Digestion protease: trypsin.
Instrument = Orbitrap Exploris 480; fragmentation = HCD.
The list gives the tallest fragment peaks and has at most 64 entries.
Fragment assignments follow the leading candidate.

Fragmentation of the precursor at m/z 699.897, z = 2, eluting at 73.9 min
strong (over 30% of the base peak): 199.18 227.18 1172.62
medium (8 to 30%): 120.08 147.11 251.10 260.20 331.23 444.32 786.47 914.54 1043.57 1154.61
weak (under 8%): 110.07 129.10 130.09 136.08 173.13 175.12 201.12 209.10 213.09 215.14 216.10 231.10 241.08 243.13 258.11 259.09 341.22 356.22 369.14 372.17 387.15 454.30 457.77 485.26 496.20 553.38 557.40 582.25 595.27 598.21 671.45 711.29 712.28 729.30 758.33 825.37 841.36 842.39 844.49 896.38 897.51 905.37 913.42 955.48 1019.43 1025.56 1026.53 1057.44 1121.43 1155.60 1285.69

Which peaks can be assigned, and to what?
147.11 -> y1 +K; 260.20 -> y2 +L; 331.23 -> y3 +A; 444.32 -> y4 +I; 557.40 -> y5 +I; 671.45 -> y6 +N; 786.47 -> y7 +D; 914.54 -> y8 +Q; 457.77 -> y8++; 1043.57 -> y9 +E; 1172.62 -> y10 +E; 1285.69 -> y11 +I; 227.18 -> b2 +LI; 356.22 -> b3 +E; 485.26 -> b4 +E; 842.39 -> b7 +QDN; 955.48 -> b8 +I; 129.10 -> y1-H2O; 130.09 -> y1-NH3; 897.51 -> y8-NH3; 1025.56 -> y9-H2O; 1154.61 -> y10-H2O; 1155.60 -> y10-NH3; 825.37 -> b7-NH3; 199.18 -> a2; 215.14 -> int IE-CO; 231.10 -> int EE-CO; 241.08 -> int EE-H2O; 243.13 -> int IE; 258.11 -> int EQ; 259.09 -> int EE; 341.22 -> int NII; 372.17 -> int IEE

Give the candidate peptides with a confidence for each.
LIEEQDNIIALK
Conf.: confident, 99%

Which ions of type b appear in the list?
b2, b3, b4, b7 and b8.

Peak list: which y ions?
y1, y2, y3, y4, y5, y6, y7, y8, y9, y10 and y11.